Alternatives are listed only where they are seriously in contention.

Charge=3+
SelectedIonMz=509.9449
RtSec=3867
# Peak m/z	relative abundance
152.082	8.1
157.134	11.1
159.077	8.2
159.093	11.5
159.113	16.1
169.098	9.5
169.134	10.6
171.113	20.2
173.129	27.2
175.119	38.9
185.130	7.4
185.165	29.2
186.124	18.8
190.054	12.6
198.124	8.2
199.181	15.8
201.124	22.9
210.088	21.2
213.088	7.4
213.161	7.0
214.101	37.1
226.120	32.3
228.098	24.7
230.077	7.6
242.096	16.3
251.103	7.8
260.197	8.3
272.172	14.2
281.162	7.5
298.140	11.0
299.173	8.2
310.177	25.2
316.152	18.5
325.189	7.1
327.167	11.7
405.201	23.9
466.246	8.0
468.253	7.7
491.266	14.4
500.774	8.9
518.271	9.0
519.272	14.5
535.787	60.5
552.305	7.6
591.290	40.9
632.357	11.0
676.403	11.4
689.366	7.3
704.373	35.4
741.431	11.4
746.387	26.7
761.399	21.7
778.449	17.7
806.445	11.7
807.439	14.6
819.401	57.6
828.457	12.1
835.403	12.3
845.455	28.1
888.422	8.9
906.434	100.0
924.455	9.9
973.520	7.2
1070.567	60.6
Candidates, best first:
#1 LGTSVPQVGHLEYK: 99%
Mods: none
Mass error: +2.3 ppm
Matched intensity: 23%
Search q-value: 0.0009
Precursor neutral mass: 1526.813 Da
Order not fixed by the main ion series: L1-G2, T3-V5, L11-E12, Y13-K14
Peak identities:
310.177 → y2
552.305 → y4
689.366 → y5
746.387 → y6
845.455 → y7
973.520 → y8
1070.567 → y9
535.787 → y9^2
171.113 → b2
325.189 → int(VPQ)
519.272 → int(PQVGH)
632.357 → int(PQVGHL)

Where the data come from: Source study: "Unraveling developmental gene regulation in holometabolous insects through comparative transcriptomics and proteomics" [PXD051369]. Taxonomy: Bombyx mori. Sample details: material: whole animal; time: pupa, day 3 post-pupation; stage: pupa. Proteins were digested with trypsin. Acquired on Orbitrap Exploris 480 with HCD.